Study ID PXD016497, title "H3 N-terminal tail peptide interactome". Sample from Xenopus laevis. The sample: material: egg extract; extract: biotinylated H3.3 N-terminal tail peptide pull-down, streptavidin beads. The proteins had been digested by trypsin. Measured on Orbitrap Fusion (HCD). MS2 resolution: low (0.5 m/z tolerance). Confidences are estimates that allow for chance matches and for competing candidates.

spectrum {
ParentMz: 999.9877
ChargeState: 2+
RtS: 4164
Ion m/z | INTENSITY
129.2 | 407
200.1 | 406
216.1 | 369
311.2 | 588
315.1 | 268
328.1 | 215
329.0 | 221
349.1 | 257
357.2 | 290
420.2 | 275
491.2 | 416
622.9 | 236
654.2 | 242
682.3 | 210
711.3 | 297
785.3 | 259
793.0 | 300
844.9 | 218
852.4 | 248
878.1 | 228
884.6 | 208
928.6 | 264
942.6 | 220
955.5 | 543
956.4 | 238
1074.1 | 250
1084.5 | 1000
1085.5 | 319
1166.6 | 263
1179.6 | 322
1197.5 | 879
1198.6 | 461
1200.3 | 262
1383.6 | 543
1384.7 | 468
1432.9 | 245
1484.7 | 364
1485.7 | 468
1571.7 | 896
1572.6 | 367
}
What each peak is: y3 +TTK 349.1; y4 +A 420.2; y5 +A 491.2; y6 +Y 654.2; y7 +G 711.3; y9 +DE 955.5; y10 +E 1084.5; y11 +L 1197.5; y12 +W 1383.6; y13 +T 1484.7; y14 +S 1571.7; b3 +LSQ 329.0; y1-18 129.2; b3-18 311.2; b7-17 785.3; y9+i 956.4; y10+i 1085.5; y11+i 1198.6; y12+i 1384.7; y14+i 1572.6
Likeliest peptide: LSQVSTWLEDEGYAATTK
Conf.: 99%
Lower-ranked matches: nothing close
Modifications: none
Calculated mass: 1997.9582 Da
Mass error: +1.3 ppm
Explained intensity: 62%
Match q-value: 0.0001
Observed mass: 1997.961 Da